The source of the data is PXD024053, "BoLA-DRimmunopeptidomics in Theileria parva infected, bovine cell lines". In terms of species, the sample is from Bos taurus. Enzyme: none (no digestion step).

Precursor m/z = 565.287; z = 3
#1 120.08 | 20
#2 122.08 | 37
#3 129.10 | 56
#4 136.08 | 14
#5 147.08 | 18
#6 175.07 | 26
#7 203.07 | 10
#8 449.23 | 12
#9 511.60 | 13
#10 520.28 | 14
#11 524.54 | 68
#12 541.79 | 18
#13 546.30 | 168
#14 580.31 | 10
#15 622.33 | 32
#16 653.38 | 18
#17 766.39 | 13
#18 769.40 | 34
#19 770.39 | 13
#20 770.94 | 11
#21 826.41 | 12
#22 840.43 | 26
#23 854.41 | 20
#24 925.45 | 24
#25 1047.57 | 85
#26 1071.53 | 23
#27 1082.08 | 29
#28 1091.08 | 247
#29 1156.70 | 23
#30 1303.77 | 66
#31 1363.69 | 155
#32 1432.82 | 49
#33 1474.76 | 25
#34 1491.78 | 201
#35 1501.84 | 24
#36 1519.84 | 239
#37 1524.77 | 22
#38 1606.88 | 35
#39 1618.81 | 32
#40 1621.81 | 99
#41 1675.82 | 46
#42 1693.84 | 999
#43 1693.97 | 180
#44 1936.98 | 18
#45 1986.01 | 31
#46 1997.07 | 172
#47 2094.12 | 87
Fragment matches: 120.08: imm(F); 136.08: imm(Y); 175.07: a2; 203.07: b2; 622.33: y6; 766.39: b13 2+; 769.40: y7; 826.41: a7; 840.43: y8; 854.41: b7; 925.45: b8; 1363.69: y12; 1474.76: y13-NH3; 1491.78: y13; 1618.81: b14; 1693.84: prec
First choice: SDKGRFYAFGRVFSG - high, 99%
Modifications: none
Formula: C78H112N22O21
Calculated monoisotopic mass: 1692.8372 Da
Intensity explained: 46%
Protein: Elongation factor 2 (EEF2, Q3SYU2)
Residues: 405-419
Order not shown by the fragments: S1-D2, G4-Y7, G10-F13